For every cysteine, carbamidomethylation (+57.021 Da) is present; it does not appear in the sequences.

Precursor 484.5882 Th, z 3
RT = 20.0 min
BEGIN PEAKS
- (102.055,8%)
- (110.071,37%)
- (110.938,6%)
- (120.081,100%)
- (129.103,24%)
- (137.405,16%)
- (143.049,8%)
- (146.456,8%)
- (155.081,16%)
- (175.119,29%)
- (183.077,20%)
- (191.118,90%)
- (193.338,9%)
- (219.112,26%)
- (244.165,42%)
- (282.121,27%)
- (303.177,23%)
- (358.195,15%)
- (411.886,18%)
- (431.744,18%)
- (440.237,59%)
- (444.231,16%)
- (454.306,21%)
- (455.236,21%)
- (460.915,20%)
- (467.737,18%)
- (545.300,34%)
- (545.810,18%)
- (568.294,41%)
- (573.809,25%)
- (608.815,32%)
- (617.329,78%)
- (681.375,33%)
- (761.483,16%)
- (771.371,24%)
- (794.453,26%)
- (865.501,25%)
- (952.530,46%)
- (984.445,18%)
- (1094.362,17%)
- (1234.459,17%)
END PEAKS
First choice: AFSGHSALLQHQR
Probability: 0.99
Modified residues: none
Molecular formula: C63H98N22O18
Calculated mass: 1450.7429 Da
Precursor error: -0.1 ppm
Measured neutral mass: 1450.743 Da
Order not shown by the fragments: A1-F2
Fragment assignments: 110.071 Imm-H | 120.081 Imm-F | 175.119 y1 | 191.118 a2 | 219.112 b2 | 282.121 SGH internal | 303.177 y2 | 411.886 y11+++ | 440.237 y3 | 545.300 y9++ | 568.294 y4 | 573.809 y10++ | 608.815 y11-NH3++ | 617.329 y11++ | 681.375 y5 | 771.371 b8 | 794.453 y6 | 865.501 y7 | 952.530 y8

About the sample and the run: Sample details: run type: standard. The fragments were produced by HCD. No biological sample was used; the peptides were synthesised.